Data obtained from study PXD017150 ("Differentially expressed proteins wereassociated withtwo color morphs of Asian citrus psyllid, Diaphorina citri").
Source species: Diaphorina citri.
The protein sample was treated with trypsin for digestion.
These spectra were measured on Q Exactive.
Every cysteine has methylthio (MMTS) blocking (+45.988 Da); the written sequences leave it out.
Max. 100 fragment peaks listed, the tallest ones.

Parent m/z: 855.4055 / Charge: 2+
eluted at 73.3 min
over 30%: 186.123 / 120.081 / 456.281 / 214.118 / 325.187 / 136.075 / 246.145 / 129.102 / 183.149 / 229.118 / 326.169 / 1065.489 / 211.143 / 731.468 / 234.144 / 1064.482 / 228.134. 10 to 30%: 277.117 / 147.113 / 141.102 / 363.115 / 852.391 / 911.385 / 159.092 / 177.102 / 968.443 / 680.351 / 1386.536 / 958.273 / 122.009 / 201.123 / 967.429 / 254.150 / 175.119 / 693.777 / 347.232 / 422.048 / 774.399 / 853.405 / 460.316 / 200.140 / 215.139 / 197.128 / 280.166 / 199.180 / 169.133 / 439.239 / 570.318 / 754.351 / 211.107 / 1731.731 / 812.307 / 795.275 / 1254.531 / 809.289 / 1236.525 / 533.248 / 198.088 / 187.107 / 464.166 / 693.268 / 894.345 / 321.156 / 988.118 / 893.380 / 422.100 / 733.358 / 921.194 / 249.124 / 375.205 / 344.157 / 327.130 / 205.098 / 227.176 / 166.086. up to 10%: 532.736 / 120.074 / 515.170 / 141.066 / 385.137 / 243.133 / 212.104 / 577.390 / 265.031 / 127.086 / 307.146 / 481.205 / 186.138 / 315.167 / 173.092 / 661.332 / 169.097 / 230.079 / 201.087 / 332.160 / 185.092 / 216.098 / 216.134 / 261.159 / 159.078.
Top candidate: NVCTSGGFVQTNPLNL
Conf.: 99%
Mods: only the fixed ones | Chemical formula: C72H116N20O24S2 | Theoretical neutral mass: 1708.7913 Da | Precursor mass error: +3.0 ppm | Share of listed intensity explained: 34% | Backbone bonds with an ion: 8 of 15 | Organism: Diaphorina citri | Neutral mass: 1708.796 Da | Stretches of unproven order: N1-V2, S5-F8, Q10-T11, P13-L14, N15-L16
Assignments: 246.145 (y2 +NL), 456.281 (y4 +PL), 570.318 (y5 +N), 214.118 (b2 +NV), 363.115 (b3 +C), 464.166 (b4 +T), 812.307 (b8), 911.385 (b9 +V), 1254.531 (b12 +QTN), 228.134 (y2-18), 229.118 (y2-17), 795.275 (b8-17), 894.345 (b9-17), 1236.525 (b12-18), 186.123 (a2), 325.187 (internal-NPL), 344.157 (internal-QTN), 375.205 (internal-FVQ), 120.081 (F immonium)